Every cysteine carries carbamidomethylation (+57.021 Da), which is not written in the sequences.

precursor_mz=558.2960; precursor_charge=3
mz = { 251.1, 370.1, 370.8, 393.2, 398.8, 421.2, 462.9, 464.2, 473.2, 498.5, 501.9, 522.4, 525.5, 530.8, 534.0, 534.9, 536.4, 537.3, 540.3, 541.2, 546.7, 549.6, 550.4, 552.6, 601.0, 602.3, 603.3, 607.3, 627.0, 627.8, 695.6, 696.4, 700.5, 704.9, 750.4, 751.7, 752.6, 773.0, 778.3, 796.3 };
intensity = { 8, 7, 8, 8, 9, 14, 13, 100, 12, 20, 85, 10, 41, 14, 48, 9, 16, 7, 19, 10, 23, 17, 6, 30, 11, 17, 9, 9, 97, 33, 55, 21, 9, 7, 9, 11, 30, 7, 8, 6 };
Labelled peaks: y4+ 473.2, y5+ 602.3, y6++ 370.1, y7+ 796.3, y7++ 398.8, y9++ 462.9, y10++ 498.5, y11++ 534.0, y12++ 627.0, y13++ 695.6, y13+++ 464.2, y14++ 751.7, y14+++ 501.9, y15+++ 525.5, b4+ 421.2, b5+ 607.3, b11++ 536.4, b12++ 601.0, b14++ 700.5, a4+ 393.2, parent-H2O+++ 552.6
Sequences that fit:
  VALHWAAGAGHEQAVR | 99%
Chemical formula: C74H113N25O20; Calculated mass: 1671.8594 Da; Precursor error: +4.1 ppm; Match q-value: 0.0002; Precursor neutral mass: 1671.866 Da; Residues whose order the peaks leave open: G8-A9, Q13-A14, V15-R16

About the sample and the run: Experimental condition: run type: standard; material: synthetic tryptic peptide pool. The instrument was Orbitrap Fusion ETD, and the fragmentation method was CID. Fragment m/z values are accurate only to about 0.5. The peptides are synthetic standards.